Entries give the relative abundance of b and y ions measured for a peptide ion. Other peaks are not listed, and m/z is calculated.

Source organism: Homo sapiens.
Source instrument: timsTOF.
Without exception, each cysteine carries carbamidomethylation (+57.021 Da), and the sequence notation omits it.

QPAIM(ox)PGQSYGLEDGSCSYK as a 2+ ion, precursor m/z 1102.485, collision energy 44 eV
397.208 511 y3
410.240 523 b4
557.275 825 b5
701.292 569 y6
816.319 360 y7
945.362 627 y8
1089.503 999 b10
1493.621 407 y13
1647.696 616 y15

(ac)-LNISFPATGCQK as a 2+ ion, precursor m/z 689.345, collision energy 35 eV
270.145 428 b2
275.171 288 y2
383.229 547 b3
435.202 362 y3
470.261 304 b4
492.223 243 y4
593.271 325 y5
617.329 288 b5
664.308 378 y6
761.361 999 y7
886.467 325 b8
908.429 637 y8
995.461 522 y9
1108.546 308 y10
1222.589 333 y11

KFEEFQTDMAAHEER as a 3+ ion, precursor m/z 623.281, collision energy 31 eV
304.162 223 y2
321.154 642 y5^2+
356.672 379 y6^2+
405.213 200 b3
422.193 460 y7^2+
433.204 847 y3
479.706 576 y8^2+
530.230 423 y9^2+
534.256 252 b4
570.263 397 y4
594.259 390 y10^2+
641.300 999 y5
667.793 293 y11^2+
681.324 435 b5
712.337 557 y6
732.315 364 y12^2+
782.840 293 b13^2+
796.836 505 y13^2+
809.383 178 b6
843.378 267 y7
870.370 435 y14^2+
910.430 279 b7
958.405 550 y8
1025.457 349 b8
1059.452 252 y9
1156.498 204 b9
1187.511 141 y10
1227.535 208 b10
1298.572 290 b11
1334.579 301 y11
1463.622 156 y12

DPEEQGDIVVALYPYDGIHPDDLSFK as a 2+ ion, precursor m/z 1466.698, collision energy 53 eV
381.213 999 y3
599.231 552 b5
958.463 252 y8
1082.500 317 b10
1153.537 487 b11
1266.621 366 b12
1503.711 536 y13

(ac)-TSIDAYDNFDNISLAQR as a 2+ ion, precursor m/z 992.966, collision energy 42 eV
231.098 465 b2
303.178 344 y2
344.182 436 b3
374.215 580 y3
459.209 419 b4
487.299 591 y4
530.246 999 b5
574.331 643 y5
687.415 494 y6
693.309 465 b6
801.458 241 y7
808.336 385 b7
916.485 310 y8
922.379 253 b8
1063.553 224 y9
1069.447 270 b9
1177.596 385 y10
1292.623 344 y11
1298.517 396 b11
1411.601 155 b12
1455.686 195 y12
1526.723 333 y13
1682.754 362 b15